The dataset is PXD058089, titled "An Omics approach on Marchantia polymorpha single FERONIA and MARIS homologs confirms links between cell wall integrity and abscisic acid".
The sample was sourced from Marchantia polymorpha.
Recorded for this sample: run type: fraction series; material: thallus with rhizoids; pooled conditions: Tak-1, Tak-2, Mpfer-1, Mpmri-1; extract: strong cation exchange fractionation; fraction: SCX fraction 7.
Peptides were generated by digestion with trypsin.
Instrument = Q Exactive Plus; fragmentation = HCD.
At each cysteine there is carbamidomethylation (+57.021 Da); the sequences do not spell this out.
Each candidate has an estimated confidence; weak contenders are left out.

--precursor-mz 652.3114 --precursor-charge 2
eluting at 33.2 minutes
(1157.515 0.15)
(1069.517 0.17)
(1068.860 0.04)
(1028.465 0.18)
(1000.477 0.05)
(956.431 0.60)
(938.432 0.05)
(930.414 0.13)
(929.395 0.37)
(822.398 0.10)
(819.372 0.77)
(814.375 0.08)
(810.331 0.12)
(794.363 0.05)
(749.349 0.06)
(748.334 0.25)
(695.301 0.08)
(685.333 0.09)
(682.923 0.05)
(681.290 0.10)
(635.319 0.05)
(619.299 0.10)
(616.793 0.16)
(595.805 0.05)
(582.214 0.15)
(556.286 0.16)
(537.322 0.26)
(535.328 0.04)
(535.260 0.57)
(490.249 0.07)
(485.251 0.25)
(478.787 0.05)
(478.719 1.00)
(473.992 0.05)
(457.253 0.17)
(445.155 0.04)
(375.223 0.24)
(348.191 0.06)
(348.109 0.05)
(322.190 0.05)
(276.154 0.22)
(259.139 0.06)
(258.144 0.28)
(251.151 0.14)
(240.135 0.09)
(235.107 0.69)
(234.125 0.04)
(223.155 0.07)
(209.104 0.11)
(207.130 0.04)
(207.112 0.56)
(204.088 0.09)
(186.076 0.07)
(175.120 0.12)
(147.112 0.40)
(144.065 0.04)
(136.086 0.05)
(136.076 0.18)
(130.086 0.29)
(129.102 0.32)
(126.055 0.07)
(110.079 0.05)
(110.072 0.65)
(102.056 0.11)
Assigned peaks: imm E (102.056); imm H (110.072); y1-18 (129.102); y1-17 (130.086); imm Y (136.076); y1 (147.112); a2 (207.112); int(HA) (209.104); int(LH-28) (223.155); b2 (235.107); int(LH) (251.151); y2-18 (258.144); y2 (276.154); b3 (348.191); y3 (375.223); int(AEED) (445.155); a4 (457.253); y8(2+) (478.719); b4 (485.251); y4 (490.249); y9(2+) (535.260); b5 (556.286); y10(2+) (616.793); y5 (619.299); b6 (685.333); y6 (748.334); b7 (814.375); y7 (819.372); b8 (929.395); y8 (956.431); a9 (1000.477); b9 (1028.465); y9 (1069.517); b10 (1157.515)
Call: AYLHAEEDVEK
Est. probability: 99%
Modified residues: none; Chemical formula: C57H86N14O21; Intensity explained: 81%; Backbone bonds with an ion: 10 of 10; Measured neutral mass: 1302.608 Da; Order taken from the database: none